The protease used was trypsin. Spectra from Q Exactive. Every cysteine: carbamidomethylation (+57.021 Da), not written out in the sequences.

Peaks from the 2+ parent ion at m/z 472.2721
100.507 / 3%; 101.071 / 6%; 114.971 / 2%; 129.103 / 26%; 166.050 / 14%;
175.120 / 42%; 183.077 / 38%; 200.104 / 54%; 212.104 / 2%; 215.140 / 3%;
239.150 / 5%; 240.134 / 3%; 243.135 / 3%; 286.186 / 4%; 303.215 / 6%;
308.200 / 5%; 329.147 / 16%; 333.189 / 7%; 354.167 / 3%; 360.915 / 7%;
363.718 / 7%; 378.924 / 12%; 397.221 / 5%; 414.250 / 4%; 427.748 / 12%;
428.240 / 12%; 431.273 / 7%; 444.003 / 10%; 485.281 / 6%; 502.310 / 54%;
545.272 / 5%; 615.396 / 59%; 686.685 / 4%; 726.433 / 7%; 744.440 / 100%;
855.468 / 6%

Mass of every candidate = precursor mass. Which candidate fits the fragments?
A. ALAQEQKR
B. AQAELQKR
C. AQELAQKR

C; AQELAQKR.

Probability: 99%
Explained peaks: {"175.12": "y1+", "303.22": "y2+", "431.27": "y3+", "502.31": "y4+", "615.40": "y5+", "308.20": "y5++", "744.44": "y6+", "200.10": "b2+", "329.15": "b3+", "286.19": "y2-NH3+", "414.25": "y3-NH3+", "485.28": "y4-NH3+", "726.43": "y6-H2O+", "363.72": "y6-H2O++", "855.47": "y7-NH3+", "427.75": "y7-H2O++", "428.24": "y7-NH3++", "183.08": "b2-NH3+", "215.14": "int(EL-CO)", "243.14": "int(EL)", "101.07": "imm(Q)"}